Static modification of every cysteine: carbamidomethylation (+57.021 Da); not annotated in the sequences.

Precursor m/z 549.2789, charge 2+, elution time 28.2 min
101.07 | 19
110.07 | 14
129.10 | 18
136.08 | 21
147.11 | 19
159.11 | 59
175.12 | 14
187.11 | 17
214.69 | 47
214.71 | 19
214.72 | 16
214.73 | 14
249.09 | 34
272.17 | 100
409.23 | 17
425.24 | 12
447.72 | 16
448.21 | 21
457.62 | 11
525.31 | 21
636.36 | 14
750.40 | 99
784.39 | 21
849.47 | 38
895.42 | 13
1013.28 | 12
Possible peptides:
- M(+15.99)TVNNLHPR | very strong
Modifications: oxidation on M1; Calculated mass: 1096.5448 Da; Mass error: -1.4 ppm; Intensity explained: 49%; Source protein: Polymerase delta-interacting protein 3 (Poldip3, Q8BG81); Taxon: Mus musculus; Measured neutral mass: 1096.543 Da; Residues the ladder does not order: M1-T2, N5-L6
Peak assignments:
175.12: y1 +R
272.17: y2 +P
409.23: y3 +H
636.36: y5 +NL
750.40: y6 +N
849.47: y7 +V
425.24: y7++
249.09: b2 +M(+15.99)T
110.07: imm. H

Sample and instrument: Sample: Mus musculus. The sample: strain: mHippoE-2; material: hippocampal cell line lysate; extract: RNA pulldown, streptavidin-agarose, biotin elution. Proteins were cut into peptides with trypsin. Data were collected on Q Exactive HF.